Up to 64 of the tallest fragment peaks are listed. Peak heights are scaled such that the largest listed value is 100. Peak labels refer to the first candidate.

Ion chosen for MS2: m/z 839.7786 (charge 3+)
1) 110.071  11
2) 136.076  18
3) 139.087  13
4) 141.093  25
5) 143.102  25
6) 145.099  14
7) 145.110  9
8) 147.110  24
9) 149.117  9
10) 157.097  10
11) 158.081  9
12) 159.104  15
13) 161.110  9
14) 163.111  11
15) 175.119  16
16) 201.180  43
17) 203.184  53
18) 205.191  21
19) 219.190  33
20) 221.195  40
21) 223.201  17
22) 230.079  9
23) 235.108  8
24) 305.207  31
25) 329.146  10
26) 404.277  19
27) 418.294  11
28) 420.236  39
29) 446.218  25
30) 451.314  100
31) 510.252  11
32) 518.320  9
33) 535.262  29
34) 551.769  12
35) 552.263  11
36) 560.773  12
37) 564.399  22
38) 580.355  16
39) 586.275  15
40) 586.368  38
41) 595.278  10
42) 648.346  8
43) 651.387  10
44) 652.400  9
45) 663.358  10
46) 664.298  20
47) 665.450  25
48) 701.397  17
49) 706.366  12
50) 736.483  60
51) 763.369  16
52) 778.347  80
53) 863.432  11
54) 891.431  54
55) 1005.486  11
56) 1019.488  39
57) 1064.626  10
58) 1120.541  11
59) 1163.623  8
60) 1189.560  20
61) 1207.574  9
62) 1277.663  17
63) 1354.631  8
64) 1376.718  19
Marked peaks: 329.146 [int. VDN], 420.236 [b1], 451.314 [y1], 535.262 [b2], 564.399 [y2], 664.298 [b3], 665.450 [y3], 736.483 [y4], 778.347 [b4], 863.432 [a5], 891.431 [b5], 1019.488 [b6], 1064.626 [y7], 1120.541 [b7], 1189.560 [b8-H2O], 1207.574 [b8], 1354.631 [b9]
Possible peptides:
1. [iTRAQ8plex]-DDENLQTSFVDNVATLK[iTRAQ8plex] [0.99]
Mods: an iTRAQ 8-plex tag on the N-terminus and an iTRAQ 8-plex tag on K17
Chemical formula: C95[13C]14H177N27[15N]2O38
Theoretical neutral mass: 2516.3220 Da
Precursor error: -3.2 ppm
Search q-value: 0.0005
Precursor neutral mass: 2516.314 Da
Order taken from the database: D11-V13

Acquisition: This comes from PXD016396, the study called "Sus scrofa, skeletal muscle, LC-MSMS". Derived from Sus scrofa domesticus. Sample conditions: run type: fraction series; strain: Duroc x Landrace x Large White crossbred; material: longissimus dorsi skeletal muscle; multiplexed diets: control (1.31% lysine), lysine deficiency (0.83% lysine), lysine rescue, pooled reference; fraction: 10. Proteins were subjected to digestion with trypsin. Recorded with HCD fragmentation (instrument: Orbitrap Fusion).